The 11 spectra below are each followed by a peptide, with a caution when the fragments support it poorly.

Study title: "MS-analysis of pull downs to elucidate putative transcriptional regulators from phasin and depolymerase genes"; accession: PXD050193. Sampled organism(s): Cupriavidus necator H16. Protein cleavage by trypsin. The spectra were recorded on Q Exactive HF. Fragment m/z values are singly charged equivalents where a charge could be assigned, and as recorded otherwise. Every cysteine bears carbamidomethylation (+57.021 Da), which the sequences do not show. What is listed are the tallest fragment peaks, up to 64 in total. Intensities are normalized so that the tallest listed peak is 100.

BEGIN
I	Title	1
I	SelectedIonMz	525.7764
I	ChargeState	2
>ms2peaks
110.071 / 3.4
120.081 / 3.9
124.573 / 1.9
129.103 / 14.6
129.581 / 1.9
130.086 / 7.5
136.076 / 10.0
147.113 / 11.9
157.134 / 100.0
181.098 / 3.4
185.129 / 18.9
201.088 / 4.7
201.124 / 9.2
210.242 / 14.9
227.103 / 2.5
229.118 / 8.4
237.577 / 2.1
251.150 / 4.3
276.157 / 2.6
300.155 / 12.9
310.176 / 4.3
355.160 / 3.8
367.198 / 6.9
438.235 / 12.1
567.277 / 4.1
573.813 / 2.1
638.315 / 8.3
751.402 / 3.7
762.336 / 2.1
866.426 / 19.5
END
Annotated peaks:
- 147.113: y1
- 310.176: y2
- 367.198: y3
- 438.235: y4
- 567.277: y5
- 638.315: y6
- 751.402: y7
- 866.426: y8
- 185.129: b2
- 300.155: b3
- 129.103: y1-H2O
- 130.086: y1-NH3
- 157.134: a2
- 201.088: int. AE
- 201.124: int. ID-CO
- 229.118: int. ID
- 136.076: Imm-Y
Interpretation: AIDLAEAGYK
Est. probability: 99%
Formula: C47H75N11O16
Explained intensity: 84%
Bonds covered: 8 of 9
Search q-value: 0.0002
Organism: Cupriavidus necator
Order not shown by the fragments: A1-I2

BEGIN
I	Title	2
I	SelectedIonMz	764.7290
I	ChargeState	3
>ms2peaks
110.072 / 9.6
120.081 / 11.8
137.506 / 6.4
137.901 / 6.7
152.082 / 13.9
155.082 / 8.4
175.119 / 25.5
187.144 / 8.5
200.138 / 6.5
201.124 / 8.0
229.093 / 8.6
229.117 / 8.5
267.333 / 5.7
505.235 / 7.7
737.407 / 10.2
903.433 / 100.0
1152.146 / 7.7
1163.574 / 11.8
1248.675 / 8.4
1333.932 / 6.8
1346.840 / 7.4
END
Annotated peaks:
- 175.119: y1
- 505.235: y4
- 903.433: y8
- 229.117: b2
- 1163.574: b11
- 201.124: a2
- 155.082: int. PG
- 229.093: int. NN
- 110.072: Imm-H
- 120.081: Imm-F
Interpretation: EVAQHGVTINNLLPGPFNTDR
Est. probability: 90%
Formula: C100H158N30O32
Explained intensity: 69%
Bonds covered: 5 of 20
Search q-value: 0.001
Organism: Cupriavidus necator
Order not shown by the fragments: E1-V2, A3-N11, P14-F17, N18-D20

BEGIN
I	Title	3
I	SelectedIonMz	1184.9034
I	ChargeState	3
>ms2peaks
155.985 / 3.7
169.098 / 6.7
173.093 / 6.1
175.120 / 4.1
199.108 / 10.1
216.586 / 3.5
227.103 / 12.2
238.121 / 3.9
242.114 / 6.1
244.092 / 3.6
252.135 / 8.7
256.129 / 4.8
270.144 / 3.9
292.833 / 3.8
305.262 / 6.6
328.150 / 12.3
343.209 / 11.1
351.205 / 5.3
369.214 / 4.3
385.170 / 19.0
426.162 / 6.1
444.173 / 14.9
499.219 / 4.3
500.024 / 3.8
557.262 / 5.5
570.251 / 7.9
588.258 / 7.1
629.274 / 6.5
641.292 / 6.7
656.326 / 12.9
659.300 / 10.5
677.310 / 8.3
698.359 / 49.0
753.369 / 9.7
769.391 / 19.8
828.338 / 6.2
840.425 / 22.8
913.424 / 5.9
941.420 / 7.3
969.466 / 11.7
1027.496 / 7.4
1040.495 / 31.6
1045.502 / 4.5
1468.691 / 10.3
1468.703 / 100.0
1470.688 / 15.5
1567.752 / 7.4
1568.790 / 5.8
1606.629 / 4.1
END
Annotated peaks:
- 175.120: y1
- 343.209: y3
- 698.359: y7
- 769.391: y8
- 840.425: y9
- 969.466: y10
- 1040.495: y11
- 1468.703: y15
- 1567.752: y16
- 677.310: b8
- 1045.502: b12
- 244.092: b3-H2O
- 588.258: b7-H2O
- 659.300: b8-H2O
- 1027.496: b12-H2O
- 169.098: int. AP
- 173.093: int. AT
- 199.108: int. EP-CO
- 227.103: int. EP
- 242.114: int. PGS
- 252.135: int. PAT-H2O
- 256.129: int. PSA
- 270.144: int. PAT
- 328.150: int. PET
- 369.214: int. PATV
- 385.170: int. PSAE
- 444.173: int. PGSSD
- 629.274: int. PETTAE
Interpretation: SSSATTAAPATVPSAEPGSSDIVPETTAEAAPNGSPAR
Est. probability: 90%
Formula: C147H238N42O60
Explained intensity: 75%
Bonds covered: 11 of 37
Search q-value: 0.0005
Organism: Cupriavidus necator
Order not shown by the fragments: S1-A8, P9-V12, P13-I22, P24-T27, P32-S35, P36-A37

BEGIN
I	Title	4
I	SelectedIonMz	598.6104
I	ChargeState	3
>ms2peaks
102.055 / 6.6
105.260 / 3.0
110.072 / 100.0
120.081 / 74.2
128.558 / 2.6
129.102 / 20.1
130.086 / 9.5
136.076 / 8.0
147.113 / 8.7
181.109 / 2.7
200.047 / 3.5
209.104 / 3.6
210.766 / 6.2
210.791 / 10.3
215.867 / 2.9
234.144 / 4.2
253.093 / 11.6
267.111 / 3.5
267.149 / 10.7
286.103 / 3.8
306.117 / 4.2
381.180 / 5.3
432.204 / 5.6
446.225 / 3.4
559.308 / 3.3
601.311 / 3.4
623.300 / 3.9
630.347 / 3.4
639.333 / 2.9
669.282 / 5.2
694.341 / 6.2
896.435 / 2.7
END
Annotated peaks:
- 147.113: y1
- 234.144: y2
- 381.180: y3
- 623.300: y5
- 694.341: y6
- 432.204: b3
- 129.102: y1-H2O
- 130.086: y1-NH3
- 446.225: y4-CH4SO
- 559.308: y5-CH4SO
- 630.347: y6-CH4SO
- 267.149: a2
- 181.109: int. HA-CO
- 209.104: int. HA
- 253.093: int. HD
- 267.111: int. EH
- 102.055: Imm-E
- 110.072: Imm-H
- 120.081: Imm-F
Interpretation: FFHDTSVEHAIEM[+15.9949]SK
Est. probability: 90%
Formula: C79H116N20O26S
Explained intensity: 83%
Bonds covered: 6 of 14
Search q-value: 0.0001
Organism: Cupriavidus necator
Order not shown by the fragments: F1-H3, D4-H9, I11-E12

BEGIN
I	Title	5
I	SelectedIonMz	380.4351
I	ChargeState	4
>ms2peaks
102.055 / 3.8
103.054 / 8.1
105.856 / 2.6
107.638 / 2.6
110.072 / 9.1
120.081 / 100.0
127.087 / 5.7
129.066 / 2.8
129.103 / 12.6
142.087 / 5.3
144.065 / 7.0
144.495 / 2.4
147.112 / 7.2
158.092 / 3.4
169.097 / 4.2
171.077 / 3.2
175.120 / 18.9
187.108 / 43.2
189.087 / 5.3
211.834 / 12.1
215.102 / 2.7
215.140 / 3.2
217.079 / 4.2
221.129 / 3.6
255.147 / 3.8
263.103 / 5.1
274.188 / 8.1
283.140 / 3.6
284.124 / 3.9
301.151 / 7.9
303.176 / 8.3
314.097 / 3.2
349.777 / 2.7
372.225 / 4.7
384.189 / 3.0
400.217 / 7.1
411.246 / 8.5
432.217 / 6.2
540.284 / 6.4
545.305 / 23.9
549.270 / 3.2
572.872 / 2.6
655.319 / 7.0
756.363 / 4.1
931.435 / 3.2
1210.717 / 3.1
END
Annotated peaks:
- 175.120: y1
- 274.188: y2
- 411.246: y3
- 540.284: y4
- 655.319: y5
- 756.363: y6
- 301.151: b3
- 400.217: b4
- 158.092: y1-NH3
- 169.097: b2-NH3
- 283.140: b3-H2O
- 284.124: b3-NH3
- 372.225: a4
- 187.108: int. DV-CO
- 215.102: int. DV
- 263.103: int. FD
- 102.055: Imm-E
- 110.072: Imm-H
- 120.081: Imm-F
Interpretation: KGDVTFDTDEHVR
Est. probability: 99%
Formula: C64H99N19O24
Explained intensity: 63%
Bonds covered: 8 of 12
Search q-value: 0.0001
Organism: Cupriavidus necator
Order not shown by the fragments: K1-D3, T5-D7

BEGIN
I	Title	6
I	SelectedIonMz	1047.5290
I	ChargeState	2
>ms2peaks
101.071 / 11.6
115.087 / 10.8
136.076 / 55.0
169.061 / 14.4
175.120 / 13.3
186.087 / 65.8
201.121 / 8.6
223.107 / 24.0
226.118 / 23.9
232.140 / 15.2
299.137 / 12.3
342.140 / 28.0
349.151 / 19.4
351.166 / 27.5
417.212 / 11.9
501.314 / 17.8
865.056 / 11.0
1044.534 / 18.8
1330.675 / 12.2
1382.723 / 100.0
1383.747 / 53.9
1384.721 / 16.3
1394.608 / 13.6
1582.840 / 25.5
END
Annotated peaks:
- 175.120: y1
- 232.140: y2
- 501.314: y5
- 1044.534: y10
- 1382.723: y13
- 1582.840: y15
- 186.087: b2
- 349.151: b3
- 169.061: b2-NH3
- 226.118: int. PQ
- 101.071: Imm-Q
- 136.076: Imm-Y
Interpretation: GQYYSLPQLGEELDVAVGR
Est. probability: 90%
Formula: C93H144N24O31
Explained intensity: 62%
Bonds covered: 8 of 18
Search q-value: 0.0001
Organism: Cupriavidus necator
Order not shown by the fragments: G1-Q2, S5-L6, P7-L9, G10-D14, V15-V17

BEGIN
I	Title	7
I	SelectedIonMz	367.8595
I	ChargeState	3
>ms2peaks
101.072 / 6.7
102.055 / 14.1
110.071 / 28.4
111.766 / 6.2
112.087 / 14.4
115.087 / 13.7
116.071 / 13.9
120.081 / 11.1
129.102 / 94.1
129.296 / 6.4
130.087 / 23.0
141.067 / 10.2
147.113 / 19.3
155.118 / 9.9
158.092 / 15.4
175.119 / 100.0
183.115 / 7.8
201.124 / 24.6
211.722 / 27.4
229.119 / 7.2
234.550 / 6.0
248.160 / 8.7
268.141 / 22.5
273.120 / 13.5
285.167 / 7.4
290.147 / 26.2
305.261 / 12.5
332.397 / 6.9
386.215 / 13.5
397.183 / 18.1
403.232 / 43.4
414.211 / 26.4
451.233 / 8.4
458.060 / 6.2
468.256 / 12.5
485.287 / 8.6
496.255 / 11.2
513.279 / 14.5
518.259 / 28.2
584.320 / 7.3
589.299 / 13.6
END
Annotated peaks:
- 175.119: y1
- 290.147: y2
- 403.232: y3
- 518.259: y4
- 589.299: y5
- 285.167: b2
- 414.211: b3
- 513.279: b4
- 584.320: b5
- 158.092: y1-NH3
- 273.120: y2-NH3
- 268.141: b2-NH3
- 397.183: b3-NH3
- 496.255: b4-NH3
- 101.072: a1
- 386.215: a3
- 485.287: a4
- 201.124: int. EV-CO
- 229.119: int. EV
- 102.055: Imm-E
- 112.087: Imm-R-NH3
Interpretation: QREVADLDR
Est. probability: 99%
Formula: C44H76N16O17
Explained intensity: 57%
Bonds covered: 7 of 8
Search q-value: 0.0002
Organism: Cupriavidus necator
Order not shown by the fragments: Q1-R2

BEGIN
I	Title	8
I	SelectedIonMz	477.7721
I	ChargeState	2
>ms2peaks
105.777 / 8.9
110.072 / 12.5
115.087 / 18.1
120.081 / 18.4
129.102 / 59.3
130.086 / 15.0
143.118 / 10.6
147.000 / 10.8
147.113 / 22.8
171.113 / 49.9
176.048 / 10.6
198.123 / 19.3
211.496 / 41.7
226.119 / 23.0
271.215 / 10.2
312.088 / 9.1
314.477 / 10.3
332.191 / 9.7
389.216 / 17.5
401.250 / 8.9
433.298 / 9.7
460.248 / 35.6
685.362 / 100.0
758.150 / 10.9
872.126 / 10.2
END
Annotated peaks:
- 147.113: y1
- 332.191: y3
- 389.216: y4
- 460.248: y5
- 685.362: y7
- 171.113: b2
- 129.102: y1-H2O
- 130.086: y1-NH3
- 143.118: a2
- 198.123: int. PQ-CO
- 226.119: int. PQ
Interpretation: LGVPQAGGQK
Est. probability: 99%
Formula: C41H71N13O13
Explained intensity: 66%
Bonds covered: 6 of 9
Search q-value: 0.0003
Organism: Cupriavidus necator
Order not shown by the fragments: L1-G2, P4-Q5, G8-Q9

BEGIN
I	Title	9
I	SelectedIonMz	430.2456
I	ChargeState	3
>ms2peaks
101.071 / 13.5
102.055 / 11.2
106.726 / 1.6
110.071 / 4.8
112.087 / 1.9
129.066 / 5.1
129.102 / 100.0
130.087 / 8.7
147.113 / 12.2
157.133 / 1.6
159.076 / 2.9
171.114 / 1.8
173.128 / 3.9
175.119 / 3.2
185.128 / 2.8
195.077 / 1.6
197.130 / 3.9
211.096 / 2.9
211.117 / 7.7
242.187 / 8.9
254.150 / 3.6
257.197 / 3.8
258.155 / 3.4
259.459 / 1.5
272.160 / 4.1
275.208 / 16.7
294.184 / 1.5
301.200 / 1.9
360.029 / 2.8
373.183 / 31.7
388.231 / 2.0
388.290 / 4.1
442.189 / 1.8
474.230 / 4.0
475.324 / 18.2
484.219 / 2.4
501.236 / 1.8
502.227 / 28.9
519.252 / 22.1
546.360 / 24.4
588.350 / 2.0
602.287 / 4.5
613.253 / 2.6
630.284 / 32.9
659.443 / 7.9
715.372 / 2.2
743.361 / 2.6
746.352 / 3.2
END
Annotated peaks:
- 147.113: y1
- 275.208: y2
- 388.290: y3
- 475.324: y4
- 546.360: y5
- 659.443: y6
- 258.155: b2
- 373.183: b3
- 502.227: b4
- 630.284: b5
- 743.361: b6
- 129.102: y1-H2O
- 130.087: y1-NH3
- 257.197: y2-H2O
- 484.219: b4-H2O
- 613.253: b5-NH3
- 474.230: a4
- 602.287: a5
- 715.372: a6
- 157.133: int. LA-CO
- 159.076: int. AS
- 185.128: int. LA
- 242.187: int. LK
- 254.150: int. LAS-H2O
- 272.160: int. LAS
- 101.071: Imm-Q
- 102.055: Imm-E
- 112.087: Imm-R-NH3
Interpretation: RTDEQLASLKK
Est. probability: 99%
Formula: C54H97N17O19
Explained intensity: 82%
Bonds covered: 9 of 10
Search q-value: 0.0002
Organism: Cupriavidus necator
Order not shown by the fragments: R1-T2

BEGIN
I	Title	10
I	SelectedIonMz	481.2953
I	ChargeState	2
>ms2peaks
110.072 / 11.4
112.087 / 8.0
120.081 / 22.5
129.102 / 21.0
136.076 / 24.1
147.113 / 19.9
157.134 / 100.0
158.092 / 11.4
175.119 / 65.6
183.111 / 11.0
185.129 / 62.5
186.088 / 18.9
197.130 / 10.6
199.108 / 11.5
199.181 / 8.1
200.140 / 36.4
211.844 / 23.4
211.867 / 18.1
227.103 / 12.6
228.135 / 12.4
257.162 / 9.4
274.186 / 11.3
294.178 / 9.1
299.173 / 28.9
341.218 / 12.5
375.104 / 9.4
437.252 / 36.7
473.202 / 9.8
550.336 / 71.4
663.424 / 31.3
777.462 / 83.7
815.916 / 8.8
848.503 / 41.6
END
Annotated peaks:
- 175.119: y1
- 274.186: y2
- 437.252: y3
- 550.336: y4
- 663.424: y5
- 777.462: y6
- 848.503: y7
- 185.129: b2
- 299.173: b3
- 158.092: y1-NH3
- 257.162: y2-NH3
- 157.134: a2
- 186.088: int. AN
- 200.140: int. NL-CO
- 228.135: int. NL
- 341.218: int. NLL
- 112.087: Imm-R-NH3
- 136.076: Imm-Y
Interpretation: LANLLYVR
Est. probability: 99%
Formula: C45H76N12O11
Explained intensity: 76%
Bonds covered: 7 of 7
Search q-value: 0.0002
Organism: Cupriavidus necator
Order not shown by the fragments: none

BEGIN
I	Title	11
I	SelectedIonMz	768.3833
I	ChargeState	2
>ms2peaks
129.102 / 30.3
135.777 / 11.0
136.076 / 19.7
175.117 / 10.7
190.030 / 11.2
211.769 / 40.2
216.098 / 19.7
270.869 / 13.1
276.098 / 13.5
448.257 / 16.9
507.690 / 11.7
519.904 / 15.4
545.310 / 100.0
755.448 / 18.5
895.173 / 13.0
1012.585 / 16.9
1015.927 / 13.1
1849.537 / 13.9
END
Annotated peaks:
- 448.257: y4
- 545.310: y5
- 755.448: y7
- 1012.585: y10
- 129.102: y1-H2O
Interpretation: MGSM[+15.9949]TSGLPLPPGFK
Est. probability: 65%
Other candidates: M[+15.9949]GSMTSGLPLPPGFK - 20%